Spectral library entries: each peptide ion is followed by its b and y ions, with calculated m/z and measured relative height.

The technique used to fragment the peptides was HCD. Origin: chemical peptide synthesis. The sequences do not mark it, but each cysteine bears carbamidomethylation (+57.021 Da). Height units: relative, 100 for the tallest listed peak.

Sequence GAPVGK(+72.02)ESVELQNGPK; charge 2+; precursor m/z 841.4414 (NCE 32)
129.066 8 b2
147.113 8 y1
226.119 46 b3
244.166 14 y2
301.187 18 y3
325.187 9 b4
382.208 14 b5
415.230 29 y4
486.261 3 y9++
543.289 23 y5
582.325 14 b6
650.841 7 y11++
656.373 26 y6
679.352 3 y12++
711.367 5 b7
728.886 2 y13++
777.412 100 y14++
785.415 46 y7
812.931 18 y15++
884.484 18 y8
897.468 1 b9
971.516 57 y9
1026.510 1 b10
1100.558 59 y10
1300.674 21 y11
1357.696 47 y12
1456.764 5 y13

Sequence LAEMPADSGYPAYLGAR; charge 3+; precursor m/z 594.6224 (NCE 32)
175.119 16 y1
185.128 20 b2
246.156 5 y2
290.166 1 y5++
303.178 21 y3
314.171 20 b3
374.211 49 y7++
416.262 20 y4
445.212 9 b4
484.253 1 y9++
527.769 2 y10++
542.264 1 b5
579.325 30 y5
613.301 3 b6
650.362 33 y6
669.328 6 y13++
728.328 3 b7
747.415 100 y7
799.369 1 y15++
815.360 1 b8
834.888 1 y16++
872.382 11 b9
910.478 4 y8
967.500 5 y9
1035.445 5 b10
1054.532 2 y10
1169.559 2 y11
1203.535 1 b12
1240.596 1 y12
1337.648 1 y13

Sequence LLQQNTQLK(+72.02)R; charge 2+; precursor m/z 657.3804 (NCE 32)
175.119 68 y1
227.175 47 b2
355.234 27 b3
359.216 2 y5++
375.235 39 y2
480.267 5 y7++
483.293 7 b4
488.319 58 y3
544.296 17 y8++
597.336 3 b5
600.838 8 y9++
616.378 42 y4
717.425 52 y5
826.442 1 b7
831.468 85 y6
939.526 1 b8
959.527 100 y7
1087.585 76 y8
1139.642 1 b9
1200.670 7 y9

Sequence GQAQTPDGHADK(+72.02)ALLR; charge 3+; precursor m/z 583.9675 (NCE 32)
175.119 19 y1
186.087 58 b2
257.124 18 b3
288.203 10 y2
385.183 1 b4
401.287 1 y3
429.756 1 y7++
472.324 2 y4
482.218 3 b10++
486.231 2 b5
498.285 4 y8++
526.796 16 y9++
539.731 1 b11++
584.309 100 y10++
632.836 54 y11++
672.440 9 y5
675.308 1 b13++
683.360 31 y12++
747.389 3 y13++
755.332 1 b8
782.908 20 y14++
787.467 8 y6
788.392 1 b15++
858.504 10 y7
995.563 2 y8
1052.585 6 y9
1167.612 3 y10
1264.664 9 y11
1365.712 2 y12

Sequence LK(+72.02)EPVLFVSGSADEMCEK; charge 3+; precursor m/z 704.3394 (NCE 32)
147.113 100 y1
222.129 2 b3++
276.155 26 y2
348.638 4 y5++
376.731 12 b6++
436.186 6 y3
443.250 61 b3
450.265 7 b7++
499.800 11 b8++
540.303 24 b4
639.371 69 b5
696.269 7 y5
708.374 9 b13++
752.455 80 b6
899.524 81 b7
982.953 5 b17++
1026.387 13 y9
1085.624 4 b9

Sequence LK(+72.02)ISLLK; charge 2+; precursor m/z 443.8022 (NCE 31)
147.113 57 y1
257.665 1 b4++
260.197 22 y2
314.207 39 b2
370.749 1 b6++
373.281 13 y3
387.260 11 y6++
427.292 12 b3
460.313 1 y4
514.324 53 b4
573.397 74 y5
627.408 24 b5
740.492 2 b6
773.513 100 y6

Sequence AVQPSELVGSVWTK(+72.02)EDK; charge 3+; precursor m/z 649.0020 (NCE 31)
147.113 32 y1
171.113 81 b2
262.140 20 y2
299.171 22 b3
346.677 7 y5++
391.182 13 y3
396.224 7 b4
439.716 17 y6++
483.256 1 b5
489.251 6 y7++
591.298 74 y4
612.299 35 b6
667.354 6 y11++
692.346 84 y5
725.383 41 b7
824.451 7 b8
878.425 100 y6
881.473 3 b9
937.481 6 y16++
977.494 14 y7
1064.526 11 y8
1121.547 50 y9
1220.616 9 y10
1333.700 13 y11

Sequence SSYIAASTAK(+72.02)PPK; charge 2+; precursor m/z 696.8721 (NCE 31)
147.113 21 y1
175.071 1 b2
244.166 17 y2
338.135 19 b3
341.218 100 y3
451.219 5 b4
471.766 4 y9++
522.256 21 b5
541.334 12 y4
593.293 5 b6
612.372 1 y5
653.356 1 y12++
713.419 5 y6
800.451 12 y7
871.488 20 y8
942.525 30 y9
1052.526 1 b10
1055.609 5 y10
1218.673 3 y11